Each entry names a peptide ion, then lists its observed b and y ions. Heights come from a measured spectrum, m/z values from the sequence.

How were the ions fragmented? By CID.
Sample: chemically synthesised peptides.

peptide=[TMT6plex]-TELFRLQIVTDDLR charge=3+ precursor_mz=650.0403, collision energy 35
    831.457  1000 (y7)
    288.203  180 (y2)
    773.446  100 (b11(2+))
    615.874  20 (b8(2+))
    665.408  20 (b9(2+))
    887.501  20 (b13(2+))
    403.230  10 (y3)
    559.332  10 (b7(2+))
    573.345  10 (b3)
    744.930  10 (y12(2+))
    809.452  10 (y13(2+))

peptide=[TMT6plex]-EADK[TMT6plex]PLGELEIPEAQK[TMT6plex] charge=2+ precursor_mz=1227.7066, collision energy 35
    801.467  1000 (y5)
    1653.946  770 (b11)
    955.572  650 (y13(2+))
    1540.862  390 (b10)
    1552.878  360 (y12)
    545.277  300 (b3)
    902.535  300 (b4)
    1910.136  290 (y13)
    1048.604  240 (y15(2+))
    914.551  210 (y6)
    575.371  170 (y3)
    1156.677  150 (y8)
    1298.736  150 (b8)
    1342.742  130 (y10)
    1112.672  120 (b6)
    1880.042  110 (b13)
    1043.593  90 (y7)
    1411.820  80 (b9)
    376.276  60 (y1)
    504.334  60 (y2)
    827.477  60 (b11(2+))
    770.935  50 (b10(2+))
    1169.693  50 (b7)
    1455.826  50 (y11)
    1951.079  50 (b14)
    1285.720  40 (y9)
    1013.085  30 (y14(2+))
    1040.072  30 (b15(2+))
    876.003  20 (b12(2+))
    940.524  20 (b13(2+))
    976.043  20 (b14(2+))
    999.588  20 (b5)
    359.213  10 (b1)
    430.250  10 (b2)
    704.414  10 (y4)

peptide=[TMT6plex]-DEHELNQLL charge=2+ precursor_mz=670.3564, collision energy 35
    548.267  1000 (b7(2+))
    604.809  860 (b8(2+))
    484.238  120 (b6(2+))
    853.425  90 (b5)
    740.341  60 (b4)
    611.299  50 (b3)
    967.468  50 (b6)
    370.674  30 (b4(2+))
    427.216  30 (b5(2+))
    345.197  20 (b1)
    474.240  10 (b2)
    487.287  10 (y4)

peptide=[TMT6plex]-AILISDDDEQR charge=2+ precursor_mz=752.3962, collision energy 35
    1072.572  1000 (b8)
    842.518  990 (b6)
    662.274  980 (y5)
    957.545  870 (b7)
    527.375  820 (b3)
    547.247  810 (y4)
    640.460  720 (b4)
    432.220  710 (y3)
    414.291  690 (b2)
    1201.615  620 (b9)
    864.333  610 (y7)
    303.178  600 (y2)
    1090.501  600 (y9)
    977.417  530 (y8)
    301.207  380 (b1)
    1203.585  340 (y10)
    727.492  190 (b5)
    432.670  140 (y7(2+))
    1329.674  130 (b10)
    777.301  110 (y6)

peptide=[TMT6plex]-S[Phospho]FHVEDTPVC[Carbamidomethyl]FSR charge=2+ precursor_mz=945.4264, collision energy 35
    866.419  1000 (y7)
    673.812  780 (y11(2+))
    1024.434  340 (b6)
    765.371  210 (y6)
    1110.488  190 (y9)
    909.407  150 (b5)
    981.446  120 (y8)
    555.748  110 (y9(2+))
    780.364  100 (b4)
    1209.557  100 (y10)
    1346.616  90 (y11)
    1493.684  70 (y12)
    569.250  60 (y4)
    681.296  60 (b3)
    397.169  30 (b1)
    747.346  30 (y12(2+))
    814.854  30 (b11(2+))
    409.219  20 (y3)
    544.237  20 (b2)
    1125.482  20 (b7)
    661.305  10 (b9(2+))
    668.318  10 (y5)
    741.320  10 (b10(2+))
    1321.603  10 (b9)

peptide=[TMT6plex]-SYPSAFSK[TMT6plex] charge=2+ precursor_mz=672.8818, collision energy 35
    865.498  1000 (y6)
    480.266  460 (b2)
    317.202  230 (b1)
    1028.561  180 (y7)
    463.308  160 (y2)
    610.376  150 (y3)
    664.350  140 (b4)
    882.456  90 (b6)
    735.387  80 (b5)
    768.445  80 (y5)
    376.276  70 (y1)
    681.413  60 (y4)
    514.784  40 (y7(2+))
    969.488  40 (b7)
    433.253  20 (y6(2+))
    577.318  10 (b3)

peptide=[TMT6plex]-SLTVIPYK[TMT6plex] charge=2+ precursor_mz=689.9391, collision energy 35
    636.392  1000 (y3)
    743.486  620 (b5)
    630.402  430 (b4)
    749.476  300 (y4)
    531.334  190 (b3)
    376.276  120 (y1)
    949.592  120 (y6)
    430.286  90 (b2)
    848.544  90 (y5)
    317.202  80 (b1)
    531.842  50 (y7(2+))
    1062.676  40 (y7)
    539.339  30 (y2)
    1003.603  30 (b7)

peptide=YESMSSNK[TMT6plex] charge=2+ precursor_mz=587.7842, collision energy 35
    664.383  1000 (y4)
    882.455  800 (y6)
    577.351  790 (y3)
    376.276  530 (y1)
    490.319  440 (y2)
    293.113  370 (b2)
    441.731  370 (y6(2+))
    511.186  310 (b4)
    380.145  280 (b3)
    795.423  270 (y5)
    506.253  110 (y7(2+))
    332.695  100 (y4(2+))
    685.250  100 (b6)
    799.293  100 (b7)
    398.215  70 (y5(2+))
    598.218  30 (b5)
    1011.498  20 (y7)

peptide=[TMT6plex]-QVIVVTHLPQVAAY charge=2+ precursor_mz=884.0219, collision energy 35
    793.485  1000 (b13(2+))
    757.966  870 (b12(2+))
    1119.709  870 (b8)
    722.448  620 (b11(2+))
    648.335  330 (y6)
    672.914  330 (b10(2+))
    1006.625  300 (b7)
    560.358  250 (b8(2+))
    768.518  210 (b5)
    503.816  140 (b7(2+))
    669.450  140 (b4)
    869.566  130 (b6)
    570.381  90 (b3)
    761.419  60 (y7)
    457.297  50 (b2)
    999.526  50 (y9)
    358.229  30 (b1)
    1098.594  30 (y10)
    1197.663  30 (y11)
    608.884  20 (b9(2+))
    898.478  20 (y8)
    1310.747  20 (y12)
    1409.815  20 (y13)
    423.224  10 (y4)
    551.282  10 (y5)